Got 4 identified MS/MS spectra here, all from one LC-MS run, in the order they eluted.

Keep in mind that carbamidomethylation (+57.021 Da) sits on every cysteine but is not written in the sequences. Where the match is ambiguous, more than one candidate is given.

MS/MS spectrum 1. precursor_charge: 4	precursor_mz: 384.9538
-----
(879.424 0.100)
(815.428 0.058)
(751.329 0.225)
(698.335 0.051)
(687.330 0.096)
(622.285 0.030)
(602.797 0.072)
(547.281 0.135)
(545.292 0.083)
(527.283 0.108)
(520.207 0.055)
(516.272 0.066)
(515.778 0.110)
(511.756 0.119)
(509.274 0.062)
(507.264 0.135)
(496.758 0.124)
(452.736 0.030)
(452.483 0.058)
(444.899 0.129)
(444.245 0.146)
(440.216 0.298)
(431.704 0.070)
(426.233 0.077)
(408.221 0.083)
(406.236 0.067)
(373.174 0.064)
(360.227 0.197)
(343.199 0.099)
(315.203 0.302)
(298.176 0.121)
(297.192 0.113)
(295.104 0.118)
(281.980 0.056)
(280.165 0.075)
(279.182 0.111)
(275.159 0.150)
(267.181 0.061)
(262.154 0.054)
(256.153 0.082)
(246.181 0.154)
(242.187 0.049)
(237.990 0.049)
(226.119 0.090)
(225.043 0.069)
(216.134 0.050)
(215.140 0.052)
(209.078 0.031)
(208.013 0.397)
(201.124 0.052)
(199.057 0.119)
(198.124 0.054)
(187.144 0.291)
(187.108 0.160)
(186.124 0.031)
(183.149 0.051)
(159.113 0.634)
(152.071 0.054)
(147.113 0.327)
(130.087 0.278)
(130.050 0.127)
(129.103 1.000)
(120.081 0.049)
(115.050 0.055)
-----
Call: KSVETIKEDM[Oxidation]NVK, probability 99%
Elemental formula: C64H113N17O24S | Mass error: -0.3 ppm | Precursor neutral mass: 1535.786 Da | Order not fixed by the main ion series: K1-S2
Marked peaks:
| m/z | ion |
|---|---|
| 129.10 | y1-H2O |
| 130.09 | y1-NH3 |
| 147.11 | y1 |
| 159.11 | int(SV-CO) |
| 187.11 | int(SV) |
| 187.14 | int(TI-CO) |
| 198.12 | b2-H2O |
| 215.14 | int(TI) |
| 216.13 | b2 |
| 242.19 | int(IK) |
| 246.18 | y2 |
| 297.19 | b3-H2O |
| 298.18 | b3-NH3 |
| 315.20 | b3 |
| 343.20 | y3-NH3 |
| 360.23 | y3 |
| 373.17 | int(KED) |
| 426.23 | b4-H2O |
| 431.70 | y7-NH3++ |
| 440.22 | y7++ |
| 444.25 | b4 |
| 496.76 | y8++ |
| 507.26 | y4 |
| 515.78 | b9++ |
| 520.21 | int(KEDM[Oxidation]) |
| 527.28 | b5-H2O |
| 545.29 | b5 |
| 547.28 | y9++ |
| 602.80 | y10-H2O++ |
| 622.29 | y5 |
| 687.33 | b12-NH3++ |
| 751.33 | y6 |
| 815.43 | y7-CH4SO |
| 879.42 | y7 |

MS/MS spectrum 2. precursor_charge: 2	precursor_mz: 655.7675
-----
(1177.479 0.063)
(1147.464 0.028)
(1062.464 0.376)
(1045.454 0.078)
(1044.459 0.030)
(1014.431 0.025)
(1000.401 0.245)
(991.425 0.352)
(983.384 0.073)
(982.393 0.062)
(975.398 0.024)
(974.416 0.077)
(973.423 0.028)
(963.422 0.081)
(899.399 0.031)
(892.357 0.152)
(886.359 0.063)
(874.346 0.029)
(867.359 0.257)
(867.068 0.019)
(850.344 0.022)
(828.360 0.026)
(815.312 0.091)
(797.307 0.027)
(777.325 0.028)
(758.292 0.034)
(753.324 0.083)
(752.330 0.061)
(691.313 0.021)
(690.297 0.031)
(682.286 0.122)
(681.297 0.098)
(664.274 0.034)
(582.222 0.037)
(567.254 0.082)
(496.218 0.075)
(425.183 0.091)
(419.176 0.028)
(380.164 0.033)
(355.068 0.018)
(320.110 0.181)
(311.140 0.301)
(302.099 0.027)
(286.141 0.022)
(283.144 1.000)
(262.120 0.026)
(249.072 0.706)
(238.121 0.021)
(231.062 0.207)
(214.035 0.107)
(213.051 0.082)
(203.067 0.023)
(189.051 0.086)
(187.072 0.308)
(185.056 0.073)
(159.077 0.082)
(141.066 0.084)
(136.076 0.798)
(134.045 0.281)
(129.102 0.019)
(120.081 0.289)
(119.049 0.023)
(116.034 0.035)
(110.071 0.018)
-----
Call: YFNAGHSDVADN[Deamidated], probability 99%
Elemental formula: C56H75N15O22 | Mass error: -0.5 ppm | Precursor neutral mass: 1309.520 Da | Order not fixed by the main ion series: none
Marked peaks:
| m/z | ion |
|---|---|
| 110.07 | immonium H |
| 116.03 | y1-H2O |
| 120.08 | immonium F |
| 134.05 | y1 |
| 136.08 | immonium Y |
| 159.08 | int(AD-CO) |
| 185.06 | int(SD-H2O) |
| 187.07 | int(AD) |
| 203.07 | int(SD) |
| 231.06 | y2-H2O |
| 249.07 | y2 |
| 262.12 | int(FN) |
| 283.14 | a2 |
| 286.14 | int(DVA) |
| 302.10 | y3-H2O |
| 311.14 | b2 |
| 320.11 | y3 |
| 380.16 | b7-H2O++ |
| 419.18 | y4 |
| 425.18 | b3 |
| 496.22 | b4 |
| 690.30 | b6 |
| 758.29 | y7 |
| 777.33 | b7 |
| 797.31 | y8-H2O |
| 815.31 | y8 |
| 874.35 | b8-H2O |
| 886.36 | y9 |
| 892.36 | b8 |
| 973.42 | b9-H2O |
| 974.42 | b9-NH3 |
| 982.39 | y10-H2O |
| 983.38 | y10-NH3 |
| 991.43 | b9 |
| 1000.40 | y10 |
| 1044.46 | b10-H2O |
| 1045.45 | b10-NH3 |
| 1062.46 | b10 |
| 1147.46 | y11 |
| 1177.48 | b11 |

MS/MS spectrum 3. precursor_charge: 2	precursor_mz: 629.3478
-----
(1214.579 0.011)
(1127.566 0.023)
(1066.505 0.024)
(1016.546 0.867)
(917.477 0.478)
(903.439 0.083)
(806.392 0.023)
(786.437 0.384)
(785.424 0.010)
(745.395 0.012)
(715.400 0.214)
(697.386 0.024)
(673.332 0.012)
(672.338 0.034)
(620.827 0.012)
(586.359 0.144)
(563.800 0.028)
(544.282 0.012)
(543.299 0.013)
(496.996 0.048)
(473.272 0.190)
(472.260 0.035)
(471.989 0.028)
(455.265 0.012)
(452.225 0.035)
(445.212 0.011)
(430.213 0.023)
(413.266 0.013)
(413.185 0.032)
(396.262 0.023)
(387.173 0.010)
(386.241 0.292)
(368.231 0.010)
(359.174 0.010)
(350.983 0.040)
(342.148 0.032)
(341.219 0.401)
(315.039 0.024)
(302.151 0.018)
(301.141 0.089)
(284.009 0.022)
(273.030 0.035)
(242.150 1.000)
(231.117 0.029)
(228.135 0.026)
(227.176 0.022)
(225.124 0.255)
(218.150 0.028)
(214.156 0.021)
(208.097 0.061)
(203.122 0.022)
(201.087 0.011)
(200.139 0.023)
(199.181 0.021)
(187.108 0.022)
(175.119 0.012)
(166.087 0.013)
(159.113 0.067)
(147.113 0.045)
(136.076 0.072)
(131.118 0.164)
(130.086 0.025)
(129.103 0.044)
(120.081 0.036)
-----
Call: IQVMAELSPAAK, probability 99%
Elemental formula: C55H96N14O17S | Mass error: +0.9 ppm | Precursor neutral mass: 1256.681 Da | Order not fixed by the main ion series: I1-Q2, P9-A10
Marked peaks:
| m/z | ion |
|---|---|
| 129.10 | y1-H2O |
| 130.09 | y1-NH3 |
| 147.11 | y1 |
| 200.14 | y2-H2O |
| 201.09 | int(AE) |
| 203.12 | int(VM-CO) |
| 214.16 | a2 |
| 218.15 | y2 |
| 225.12 | b2-NH3 |
| 228.14 | int(QV) |
| 231.12 | int(VM) |
| 242.15 | b2 |
| 302.15 | int(VMA) |
| 341.22 | b3 |
| 359.17 | int(QVM) |
| 368.23 | y4-H2O |
| 386.24 | y4 |
| 430.21 | int(QVMA) |
| 445.21 | int(MAEL) |
| 455.27 | y5-H2O |
| 472.26 | b4 |
| 473.27 | y5 |
| 543.30 | b5 |
| 563.80 | y11-H2O++ |
| 586.36 | y6 |
| 672.34 | b6 |
| 697.39 | y7-H2O |
| 715.40 | y7 |
| 785.42 | b7 |
| 786.44 | y8 |
| 917.48 | y9 |
| 1016.55 | y10 |

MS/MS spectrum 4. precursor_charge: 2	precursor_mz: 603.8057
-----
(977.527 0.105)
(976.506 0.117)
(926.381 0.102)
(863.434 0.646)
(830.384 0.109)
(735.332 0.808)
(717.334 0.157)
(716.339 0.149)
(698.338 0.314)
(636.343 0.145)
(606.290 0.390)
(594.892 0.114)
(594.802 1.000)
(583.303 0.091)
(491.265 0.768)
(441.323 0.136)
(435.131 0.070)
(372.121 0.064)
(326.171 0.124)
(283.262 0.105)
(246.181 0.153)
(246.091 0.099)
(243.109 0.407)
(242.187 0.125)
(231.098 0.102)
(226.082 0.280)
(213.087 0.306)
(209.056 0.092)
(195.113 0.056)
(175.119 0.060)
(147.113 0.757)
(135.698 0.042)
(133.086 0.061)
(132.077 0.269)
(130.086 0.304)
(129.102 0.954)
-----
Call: ETIKEDMNVK, probability 99%
Elemental formula: C50H87N13O19S | Mass error: +0.5 ppm | Precursor neutral mass: 1205.597 Da | Order not fixed by the main ion series: E1-T2, M7-N8
Marked peaks:
| m/z | ion |
|---|---|
| 129.10 | y1-H2O |
| 130.09 | y1-NH3 |
| 147.11 | y1 |
| 213.09 | b2-H2O |
| 231.10 | b2 |
| 242.19 | int(IK) |
| 246.09 | int(MN) |
| 246.18 | y2 |
| 326.17 | b3-H2O |
| 491.27 | y4 |
| 583.30 | b5-H2O |
| 594.80 | prec-H2O++ |
| 606.29 | y5 |
| 698.34 | b6-H2O |
| 716.34 | b6 |
| 717.33 | y6-H2O |
| 735.33 | y6 |
| 863.43 | y7 |
| 976.51 | y8 |

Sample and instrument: Species of origin: Homo sapiens. Fragmentation method: HCD.